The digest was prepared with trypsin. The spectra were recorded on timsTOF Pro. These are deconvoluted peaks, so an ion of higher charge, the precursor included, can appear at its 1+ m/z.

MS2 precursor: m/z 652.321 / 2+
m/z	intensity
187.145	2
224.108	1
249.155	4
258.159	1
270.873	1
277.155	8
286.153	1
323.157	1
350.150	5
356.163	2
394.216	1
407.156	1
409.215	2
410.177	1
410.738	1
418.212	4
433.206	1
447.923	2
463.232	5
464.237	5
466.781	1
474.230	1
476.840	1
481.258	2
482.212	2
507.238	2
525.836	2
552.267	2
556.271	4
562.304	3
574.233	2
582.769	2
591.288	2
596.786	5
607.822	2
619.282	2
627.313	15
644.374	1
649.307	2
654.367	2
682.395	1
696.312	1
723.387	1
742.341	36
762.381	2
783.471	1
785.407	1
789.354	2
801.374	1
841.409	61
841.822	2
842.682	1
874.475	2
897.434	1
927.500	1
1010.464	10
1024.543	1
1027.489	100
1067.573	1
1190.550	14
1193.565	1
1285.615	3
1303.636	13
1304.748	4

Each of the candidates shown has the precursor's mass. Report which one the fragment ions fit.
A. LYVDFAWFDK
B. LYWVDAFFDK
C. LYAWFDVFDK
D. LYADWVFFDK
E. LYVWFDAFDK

B - LYWVDAFFDK. For the b and y ions, the match counts are 4 for A, 9 for B, 4 for C, 7 for D and 6 for E.

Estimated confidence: 0.99
Explained peaks: 556.271 [y4] | 627.313 [y5] | 742.341 [y6] | 841.409 [y7] | 1027.489 [y8] | 1190.550 [y9] | 277.155 [b2] | 463.232 [b3] | 562.304 [b4] | 1010.464 [y8-NH3] | 1303.636 [precursor] | 258.159 [int WV-CO] | 286.153 [int WV] | 350.150 [int YW] | 433.206 [int VDAF]